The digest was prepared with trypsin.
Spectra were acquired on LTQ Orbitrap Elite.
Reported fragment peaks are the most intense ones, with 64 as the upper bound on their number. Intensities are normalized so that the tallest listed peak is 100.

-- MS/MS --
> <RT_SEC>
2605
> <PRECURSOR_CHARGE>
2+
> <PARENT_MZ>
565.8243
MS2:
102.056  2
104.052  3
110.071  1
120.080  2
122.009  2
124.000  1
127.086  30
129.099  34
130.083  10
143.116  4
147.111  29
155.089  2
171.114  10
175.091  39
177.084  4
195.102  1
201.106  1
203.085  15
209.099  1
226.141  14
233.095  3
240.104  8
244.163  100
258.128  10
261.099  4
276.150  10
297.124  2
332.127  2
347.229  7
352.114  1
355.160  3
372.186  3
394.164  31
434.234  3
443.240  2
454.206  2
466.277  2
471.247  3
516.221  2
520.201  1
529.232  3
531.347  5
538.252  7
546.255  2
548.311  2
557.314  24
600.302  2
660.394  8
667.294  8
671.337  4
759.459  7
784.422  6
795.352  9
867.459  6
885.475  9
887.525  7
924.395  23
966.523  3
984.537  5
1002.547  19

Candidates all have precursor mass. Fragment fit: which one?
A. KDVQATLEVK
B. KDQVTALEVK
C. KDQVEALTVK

It is C, KDQVEALTVK.

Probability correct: 99%
Peak labels: y1 +K = 147.111, y3 +TV = 347.229, y5 +AL = 531.347, y6 +E = 660.394, y7 +V = 759.459, y8 +Q = 887.525, y9 +D = 1002.547, b3 +KDQ = 372.186, b5 +VE = 600.302, b6 +A = 671.337, b7 +L = 784.422, b8 +T = 885.475, b8^2+ = 443.240, b9 +V = 984.537, b3-NH3 = 355.160, b8-H2O = 867.459, b8-H2O^2+ = 434.234, b9-H2O = 966.523, p-NH3^2+ = 557.314, imm(E) = 102.056